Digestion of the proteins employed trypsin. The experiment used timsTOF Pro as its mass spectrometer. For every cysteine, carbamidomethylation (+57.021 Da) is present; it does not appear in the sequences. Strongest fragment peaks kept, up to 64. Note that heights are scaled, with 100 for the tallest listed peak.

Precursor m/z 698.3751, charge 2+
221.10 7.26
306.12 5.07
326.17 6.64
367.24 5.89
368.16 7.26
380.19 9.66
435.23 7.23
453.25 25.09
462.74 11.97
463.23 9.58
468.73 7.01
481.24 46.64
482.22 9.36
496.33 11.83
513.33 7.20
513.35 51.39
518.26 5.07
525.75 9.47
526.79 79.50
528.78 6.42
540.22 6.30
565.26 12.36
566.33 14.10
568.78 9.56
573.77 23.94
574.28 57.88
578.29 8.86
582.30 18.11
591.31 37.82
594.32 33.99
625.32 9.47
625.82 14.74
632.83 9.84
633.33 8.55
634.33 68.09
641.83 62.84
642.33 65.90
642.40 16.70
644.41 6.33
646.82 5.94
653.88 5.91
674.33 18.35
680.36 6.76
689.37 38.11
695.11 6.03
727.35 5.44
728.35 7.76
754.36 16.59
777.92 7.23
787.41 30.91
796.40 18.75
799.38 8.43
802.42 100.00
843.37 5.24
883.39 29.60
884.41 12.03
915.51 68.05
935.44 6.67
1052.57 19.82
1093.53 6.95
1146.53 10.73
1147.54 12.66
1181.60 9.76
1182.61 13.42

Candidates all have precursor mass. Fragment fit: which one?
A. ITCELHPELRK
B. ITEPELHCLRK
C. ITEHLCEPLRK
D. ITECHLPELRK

Answer: C, ITEHLCEPLRK. Matched b and y ions by option: 7 for A, 7 for B, 15 for C and 9 for D.

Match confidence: very high, 99%
Annotated peaks: 802.42 is y6+, 526.79 is y8++, 915.51 is y7+, 642.33 is y10++ isotope, 641.83 is y10++, 513.35 is y4+, 481.24 is b4+, 689.37 is p-H2O++, 591.31 is y9++, 594.32 is b5+, 883.39 is b7+, 453.25 is a4+, 1052.57 is y8+, 582.30 is y9-H2O++, 642.40 is y5+, 754.36 is b6+, 566.33 is a5+, 1182.61 is y9+ isotope, 496.33 is y4-NH3+, 632.83 is y10-H2O++, 1181.60 is y9+, 380.19 is internal EHL, 463.23 is b4-H2O+, 625.32 is b10++, 633.33 is y10-NH3++, 368.16 is internal TEH, 1093.53 is b9+, 326.17 is b3-H2O+, 540.22 is internal EHLC